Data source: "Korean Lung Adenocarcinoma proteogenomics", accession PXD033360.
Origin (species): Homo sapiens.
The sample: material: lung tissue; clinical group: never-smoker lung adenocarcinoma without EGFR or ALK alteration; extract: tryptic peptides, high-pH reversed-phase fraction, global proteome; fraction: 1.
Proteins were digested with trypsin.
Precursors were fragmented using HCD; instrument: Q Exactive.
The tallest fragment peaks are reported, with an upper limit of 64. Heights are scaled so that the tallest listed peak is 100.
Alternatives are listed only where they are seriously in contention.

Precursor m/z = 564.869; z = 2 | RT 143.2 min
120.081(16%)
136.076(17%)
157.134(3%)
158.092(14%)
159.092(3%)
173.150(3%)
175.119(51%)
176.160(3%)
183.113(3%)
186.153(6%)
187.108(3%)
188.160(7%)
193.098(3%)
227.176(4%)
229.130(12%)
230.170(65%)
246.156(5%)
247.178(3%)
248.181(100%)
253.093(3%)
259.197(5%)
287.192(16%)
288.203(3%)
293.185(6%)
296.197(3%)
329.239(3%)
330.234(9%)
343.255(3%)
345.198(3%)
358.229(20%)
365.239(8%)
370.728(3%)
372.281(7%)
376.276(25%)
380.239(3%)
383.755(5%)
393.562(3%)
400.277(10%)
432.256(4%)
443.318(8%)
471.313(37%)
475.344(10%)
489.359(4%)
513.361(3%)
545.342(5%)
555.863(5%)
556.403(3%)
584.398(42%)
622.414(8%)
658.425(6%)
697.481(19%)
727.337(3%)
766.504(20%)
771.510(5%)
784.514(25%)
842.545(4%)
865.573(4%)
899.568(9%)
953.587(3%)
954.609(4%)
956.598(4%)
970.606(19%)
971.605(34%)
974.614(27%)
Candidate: [+229.1629]-GAILLSVAR
Probability: 0.99
Next best: none close
Molecular formula: C48[13C]4H94N13[15N]O13
Calculated monoisotopic mass: 1127.7229 Da
Matched intensity: 50%
Backbone bonds with an ion: 8 of 8
Neutral mass: 1127.723 Da
Order not fixed by the main ion series: none
Matched peaks:
ion	m/z
y1-NH3	158.092
y1	175.119
int(SV)	187.108
int(IL)	227.176
y2-NH3	229.130
cleaved tag	230.170
y2	246.156
a1	259.197
b1	287.192
a2	330.234
b2	358.229
y4	432.256
a3	443.318
b3	471.313
y5	545.342
precursor-H2O^2	555.863
a4	556.403
b4	584.398
y6	658.425
b5	697.481
b6-H2O	766.504
y7	771.510
b6	784.514
y8	842.545
b7-H2O	865.573